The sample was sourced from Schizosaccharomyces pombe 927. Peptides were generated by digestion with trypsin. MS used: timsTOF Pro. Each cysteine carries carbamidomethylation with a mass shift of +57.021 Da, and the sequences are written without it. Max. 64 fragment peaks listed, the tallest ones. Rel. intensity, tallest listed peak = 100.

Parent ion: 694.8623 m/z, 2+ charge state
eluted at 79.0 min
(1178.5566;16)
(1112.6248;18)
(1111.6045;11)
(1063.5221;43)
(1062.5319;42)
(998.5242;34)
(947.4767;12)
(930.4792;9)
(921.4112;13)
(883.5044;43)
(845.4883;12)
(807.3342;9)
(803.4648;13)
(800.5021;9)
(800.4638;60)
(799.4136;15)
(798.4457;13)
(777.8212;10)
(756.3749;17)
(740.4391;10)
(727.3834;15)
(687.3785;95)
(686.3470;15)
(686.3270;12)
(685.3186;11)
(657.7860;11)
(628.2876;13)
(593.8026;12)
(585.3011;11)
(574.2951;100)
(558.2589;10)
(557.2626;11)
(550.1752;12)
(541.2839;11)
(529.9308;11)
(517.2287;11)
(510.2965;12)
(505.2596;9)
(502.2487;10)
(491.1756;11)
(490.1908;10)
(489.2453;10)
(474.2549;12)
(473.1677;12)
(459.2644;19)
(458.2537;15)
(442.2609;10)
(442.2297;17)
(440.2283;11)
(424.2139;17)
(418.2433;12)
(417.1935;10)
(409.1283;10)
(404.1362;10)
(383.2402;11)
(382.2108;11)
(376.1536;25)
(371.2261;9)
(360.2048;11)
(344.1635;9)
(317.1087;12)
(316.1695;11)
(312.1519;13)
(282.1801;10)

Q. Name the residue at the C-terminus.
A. Arginine [R].

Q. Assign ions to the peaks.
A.
mz,ion
360.2048,y3
376.1536,int(LDM[+15.9949])
424.2139,b4-H2O
442.2297,b4
459.2644,y4
474.2549,y8++
557.2626,y5-NH3
574.2951,y5
685.3186,b6-NH3
686.3470,p-NH3++
687.3785,y6
800.4638,y7
883.5044,y8-CH4SO
930.4792,y8-NH3
998.5242,y9-CH4SO
1062.5319,y9

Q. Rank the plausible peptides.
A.
* VNLDM[+15.9949]LIDVNAR	99%

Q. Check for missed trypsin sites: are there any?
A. None.

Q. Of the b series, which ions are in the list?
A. b4.

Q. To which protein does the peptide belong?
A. Uncharacterized protein C18B11.03c (SPAC18B11.03c, Q09710), residues 267 to 278.